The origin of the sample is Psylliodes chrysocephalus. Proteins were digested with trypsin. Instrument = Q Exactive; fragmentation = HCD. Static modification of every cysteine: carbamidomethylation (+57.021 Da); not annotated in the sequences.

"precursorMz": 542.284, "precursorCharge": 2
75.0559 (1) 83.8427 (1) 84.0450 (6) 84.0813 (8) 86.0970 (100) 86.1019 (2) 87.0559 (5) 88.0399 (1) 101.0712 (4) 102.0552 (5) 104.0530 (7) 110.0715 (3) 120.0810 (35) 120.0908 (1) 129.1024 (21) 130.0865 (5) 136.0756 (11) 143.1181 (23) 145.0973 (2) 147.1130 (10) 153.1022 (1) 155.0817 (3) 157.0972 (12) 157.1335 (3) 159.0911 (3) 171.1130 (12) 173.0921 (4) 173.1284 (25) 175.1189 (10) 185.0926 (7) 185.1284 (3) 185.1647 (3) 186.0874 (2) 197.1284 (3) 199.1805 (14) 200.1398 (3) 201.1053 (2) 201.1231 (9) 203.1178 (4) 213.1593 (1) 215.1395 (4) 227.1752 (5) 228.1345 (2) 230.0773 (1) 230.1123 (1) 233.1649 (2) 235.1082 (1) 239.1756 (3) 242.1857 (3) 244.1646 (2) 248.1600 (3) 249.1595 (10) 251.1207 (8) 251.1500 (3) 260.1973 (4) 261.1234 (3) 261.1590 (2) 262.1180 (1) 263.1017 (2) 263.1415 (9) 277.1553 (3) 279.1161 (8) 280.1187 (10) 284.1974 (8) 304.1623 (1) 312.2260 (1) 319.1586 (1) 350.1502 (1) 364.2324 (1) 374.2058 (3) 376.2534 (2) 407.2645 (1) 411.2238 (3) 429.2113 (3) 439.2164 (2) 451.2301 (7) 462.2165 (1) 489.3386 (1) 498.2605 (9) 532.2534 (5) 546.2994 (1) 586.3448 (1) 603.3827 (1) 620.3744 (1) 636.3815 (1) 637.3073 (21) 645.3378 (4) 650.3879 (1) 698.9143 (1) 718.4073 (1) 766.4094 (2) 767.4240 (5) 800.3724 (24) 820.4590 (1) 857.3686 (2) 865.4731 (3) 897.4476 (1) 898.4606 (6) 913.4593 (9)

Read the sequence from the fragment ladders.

The precursor ion (m/z 542.284, charge 2+) has a neutral mass of 1082.553 Da.

y ions read from the C-terminal end; the starting point is water plus a proton (19.018):
y1 175.1189: +156.1011 = R
y2 304.1623: +129.0434 = E
y3 451.2301: +147.0678 = F
y4 637.3073: +186.0772 = W
y5 800.3724: +163.0651 = Y
y6 913.4593: +113.0869 = L/I
MH+ exceeds the last y ion by 170.10, corresponding to a gap that could be A + V, or G + L/I

b series, read from the N-terminus, beginning at a proton (1.007):
b2 171.1130: +170.1057 = a gap that could be A + V, or G + L/I
b3 284.1974: +113.0844 = L/I

Together the steps give <170.1057>LYWFER, with each open stretch written as its mass. L = Leu or Ile.

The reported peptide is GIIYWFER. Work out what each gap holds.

170.1057 = GI (calculated 170.106)
Total: 1082.555 Da calculated, 1082.553 Da from the precursor.

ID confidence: confident, 99%
Matched peaks:
mz,ion
84.0450,imm. E-H2O
86.0970,imm. L/I
102.0552,imm. E
120.0810,imm. F
136.0756,imm. Y
143.1181,a2
153.1022,b2-H2O
159.0911,imm. W
171.1130,b2
175.1189,y1
199.1805,II-CO internal
227.1752,II internal
249.1595,IY-CO internal
277.1553,IY internal
284.1974,b3
304.1623,y2
319.1586,y4++
350.1502,YW internal
451.2301,y3
637.3073,y4
800.3724,y5
913.4593,y6